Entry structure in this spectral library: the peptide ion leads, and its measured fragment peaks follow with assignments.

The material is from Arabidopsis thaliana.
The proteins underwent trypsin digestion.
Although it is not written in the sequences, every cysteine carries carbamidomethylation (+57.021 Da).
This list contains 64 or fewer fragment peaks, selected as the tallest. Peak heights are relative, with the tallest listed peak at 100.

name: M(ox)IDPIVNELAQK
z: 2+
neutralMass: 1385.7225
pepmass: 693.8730
MZ: [101.070,129.101,147.108,169.130,183.144,183.155,197.126,200.101,211.142,214.114,215.133,216.096,226.080,233.130,239.099,244.090,257.159,258.143,261.118,261.134,284.124,294.146,308.156,310.211,311.170,312.152,326.169,327.189,329.185,336.154,340.147,343.160,346.209,357.175,358.144,376.152,409.201,424.254,425.251,428.211,449.242,456.236,459.292,525.300,536.279,539.285,548.321,553.296,571.307,588.336,621.360,666.385,668.317,702.361,702.390,720.397,801.445,801.475,994.578,1011.572,1011.615,1126.626,1126.662,1127.608]
int: [8,10,9,42,14,8,19,7,22,12,9,9,7,100,12,23,11,21,14,23,16,11,7,10,7,48,18,10,9,11,11,21,21,24,7,35,8,11,9,15,15,8,28,7,8,7,7,19,8,11,9,9,17,9,27,8,24,7,10,31,40,15,10,12]
annotation: ["imm Q","y1-H2O",null,null,null,null,null,null,null,null,null,null,null,"a2",null,null,"y2-H2O","y2-NH3",null,null,null,null,null,"internal PIV",null,null,"internal IDP",null,"y3-NH3",null,null,"internal VNE","y3","internal NEL","b3-H2O","b3",null,"internal PIVN",null,"internal NELA",null,null,"y4",null,null,null,null,"internal PIVNE","y5-NH3","y5","b6-CH4SO","internal PIVNEL",null,null,"y6",null,"y7",null,null,"y9",null,"y10",null,null]
Probability correct: 99%

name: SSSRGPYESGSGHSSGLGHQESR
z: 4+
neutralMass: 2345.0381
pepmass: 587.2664
MZ: [102.056,110.072,167.093,175.121,195.089,214.083,225.100,227.115,245.126,262.152,266.125,282.122,311.144,357.169,373.182,391.196,398.177,415.239,418.204,426.170,447.228,475.224,484.212,501.243,502.232,511.261,519.252,519.271,533.280,656.311,656.316,691.318,707.348,713.333,735.326,735.351,777.356,836.362,836.390,846.377,864.389,865.370,883.438,970.447,970.479,971.464,980.446,1008.418,1039.485,1057.484,1057.508,1057.513,1067.465,1124.455,1124.504,1152.480,1152.514,1173.516,1261.560,1289.537,1395.644,1482.671,1520.628,2347.018]
int: [14,100,17,11,27,11,11,14,11,70,11,10,12,10,11,34,16,11,30,15,13,31,15,16,28,11,86,17,15,31,17,10,76,68,19,47,12,10,23,10,39,11,33,11,18,22,11,13,16,36,11,34,13,10,14,29,11,19,11,11,10,20,10,15]
annotation: ["imm E","imm H","internal GH-CO","y1","internal GH",null,"internal HS",null,"y2-NH3","y2","internal HQ","internal SGH",null,"y6^2","y3-H2O","y3",null,null,"b4",null,"a5","b5",null,"y4-H2O","y4-NH3",null,"y4",null,null,"y5",null,null,"a7","y6",null,"b7",null,null,"a8","b8-H2O","b8",null,"y8",null,"y9",null,"a10","b10","y10-H2O",null,"y10",null,null,null,"a12","b12",null,null,"a13","b13","y14","y15","b16",null]
Probability correct: 99%

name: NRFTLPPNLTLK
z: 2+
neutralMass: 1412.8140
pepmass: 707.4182
MZ: [120.078,129.101,130.083,147.109,187.147,212.103,215.132,254.120,271.135,283.137,309.153,322.175,330.165,353.185,357.163,423.236,488.255,491.276,505.276,519.248,519.276,523.291,527.277,560.328,588.328,597.318,604.343,604.361,616.335,632.350,729.400,729.412,736.386,749.378,782.470,791.318,843.467,843.476,895.466,896.496,912.509,913.529,927.457,940.470,940.518,941.501,941.538,1025.576,1025.632,1026.615,1054.604,1067.609,1110.633,1111.592,1125.667,1127.674,1154.652,1239.766,1267.734,1413.836]
int: [12,12,8,14,10,8,8,20,10,10,34,10,8,8,8,8,10,14,21,12,18,10,8,14,23,8,22,34,8,100,8,10,6,6,14,6,6,8,6,6,10,6,6,12,30,20,10,12,6,12,8,6,8,4,4,8,6,10,4,16]
annotation: ["imm F",null,null,null,null,null,null,"b2-NH3",null,null,null,null,null,null,null,null,null,"a4",null,null,"b4","internal PPNLT",null,null,null,null,null,"a5",null,"b5","b6",null,null,null,"y7",null,null,null,null,null,null,null,null,null,"b8",null,null,null,null,null,null,null,null,null,"y10-H2O",null,"b10",null,"b11","precursor"]
Probability correct: 98%

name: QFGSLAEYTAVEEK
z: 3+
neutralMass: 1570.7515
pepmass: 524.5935
MZ: [102.052,119.048,120.080,129.098,130.082,136.073,143.114,145.095,147.112,171.111,173.089,186.092,192.102,229.117,230.128,231.110,237.122,240.133,247.106,248.138,258.125,258.145,259.091,259.106,260.104,265.115,276.155,316.133,318.145,358.162,369.179,376.152,384.173,385.153,387.185,401.179,402.174,403.150,403.185,405.196,429.181,447.192,455.233,458.232,470.241,497.251,498.229,498.253,504.264,515.258,516.258,526.274,533.267,575.306,586.302,587.281,604.303,676.360,676.378,687.348,715.347,733.357,839.438,950.459]
int: [22,16,22,15,13,100,11,12,18,14,13,12,11,12,23,44,18,34,37,13,12,63,16,27,11,13,43,20,15,21,12,12,16,40,65,17,17,19,13,29,15,13,17,12,17,15,30,23,58,20,26,22,18,72,28,13,13,65,18,15,34,19,18,12]
annotation: [null,null,"imm F",null,null,null,null,null,"y1","internal AV",null,null,null,"internal VE",null,null,"internal YT-CO",null,"internal YT-H2O","a2","b2-H2O","y2-H2O","internal EE","b2-NH3",null,"internal YT","y2","b3-NH3",null,"internal VEE",null,null,null,null,"y3-H2O",null,"b4-H2O",null,null,"y3",null,null,null,null,null,null,null,null,"y4","b5-H2O",null,null,"b5","y5","b6-H2O","b6-NH3","b6","y6",null,null,"b7-H2O","b7",null,"y8-H2O"]
Probability correct: 99%

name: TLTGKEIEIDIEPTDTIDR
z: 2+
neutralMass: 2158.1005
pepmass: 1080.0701
MZ: [129.102,175.109,175.121,186.121,187.143,215.138,229.116,240.128,243.134,270.178,273.121,287.167,297.161,314.128,315.158,324.193,326.178,372.168,397.165,398.197,398.242,415.181,416.212,421.237,440.250,454.232,460.255,469.223,482.273,504.276,504.333,510.257,599.298,603.352,612.330,630.337,658.336,743.442,753.415,757.374,772.337,799.389,817.376,817.413,854.497,873.473,943.486,946.452,1055.542,1059.534,1059.583,1060.580,1095.580,1156.585,1174.583,1189.578,1287.642,1287.704,1398.707,1416.727,1417.708,1529.767,1530.814,1531.786]
int: [45,12,27,27,52,52,12,15,15,13,15,51,15,12,12,13,10,9,24,24,10,21,27,9,10,10,10,16,11,64,10,10,9,10,29,40,10,24,13,9,9,16,12,100,9,9,10,46,15,82,12,30,9,9,63,9,42,27,9,18,19,13,16,18]
annotation: [null,null,"y1",null,"a2","b2",null,null,"internal EI",null,"y2-NH3",null,null,null,null,null,null,null,null,null,null,"internal PTDT","internal TGKE",null,null,null,null,null,null,"y4",null,null,null,null,"b6-H2O","b6",null,"b7",null,null,null,"y7-H2O",null,"y7",null,null,null,"y8",null,"y9",null,null,null,null,null,null,"y11",null,null,null,null,"y13",null,null]
Probability correct: 99%